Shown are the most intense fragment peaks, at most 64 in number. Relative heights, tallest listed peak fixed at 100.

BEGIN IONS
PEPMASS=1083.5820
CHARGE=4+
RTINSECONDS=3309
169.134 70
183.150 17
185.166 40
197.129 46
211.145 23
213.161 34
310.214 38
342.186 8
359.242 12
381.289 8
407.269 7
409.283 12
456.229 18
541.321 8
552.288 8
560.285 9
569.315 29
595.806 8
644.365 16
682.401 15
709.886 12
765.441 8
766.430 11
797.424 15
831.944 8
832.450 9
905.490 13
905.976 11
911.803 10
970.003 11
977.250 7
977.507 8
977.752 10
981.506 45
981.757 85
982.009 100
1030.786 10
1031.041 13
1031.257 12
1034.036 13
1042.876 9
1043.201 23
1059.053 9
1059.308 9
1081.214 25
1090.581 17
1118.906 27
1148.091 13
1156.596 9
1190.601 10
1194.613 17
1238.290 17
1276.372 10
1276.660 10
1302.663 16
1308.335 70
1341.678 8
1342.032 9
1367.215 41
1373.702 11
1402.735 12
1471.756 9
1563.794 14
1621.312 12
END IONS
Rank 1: VLPVPLMNIIN[+0.9840]GGAHAPNNLDIQEFMIMPIGAATFRDALR
Estimated probability: 60%
Could also be: VLPVPLMNIINGGAHAPNNLDIQEFMIMPIGAATFRDALR with an M+1 precursor, probability 30%
The extra dalton could be deamidation or an isotope peak.
Protein's organism: Nitratidesulfovibrio vulgaris
What each peak is for the leading candidate:
- y3, 359.24
- y12++, 644.37
- y13++, 709.89
- y14++, 766.43
- y15++, 831.94
- y17++, 970.00
- y18++, 1034.04
- y19++, 1090.58
- y20++, 1148.09
- y24++, 1367.22
- y24+++, 911.80
- y25++, 1402.74
- y29++, 1563.79
- y29+++, 1042.88
- y30++, 1621.31
- y30+++, 1081.21
- y31+++, 1118.91
- y32+++, 1156.60
- y33+++, 1194.61
- y34+++, 1238.29
- y36+++, 1308.34
- y38+++, 1373.70
- b2, 213.16
- b3, 310.21
- b4, 409.28
- b18++, 905.49
- a2, 185.17
- a4, 381.29
- int(PV-CO), 169.13
- int(LP-CO), 183.15
- int(PV), 197.13
- int(LP), 211.15
- int(PLM), 342.19
- int(LPVP), 407.27
- int(PLMN), 456.23
- int(PLMNI), 569.32
- int(PLMNII), 682.40
- y15++ M+1, 832.45
- y29+++ M+1, 1043.20

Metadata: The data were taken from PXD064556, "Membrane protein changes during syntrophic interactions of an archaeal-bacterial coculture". Organisms in this study: Nitratidesulfovibrio vulgaris str. Hildenborough and Methanococcus maripaludis S2. The sample: material: whole cells; medium: CCMA medium, anaerobic, 37 °C; time: stationary phase. Digestion: trypsin. Recorded with HCD fragmentation (instrument: Orbitrap Exploris 480).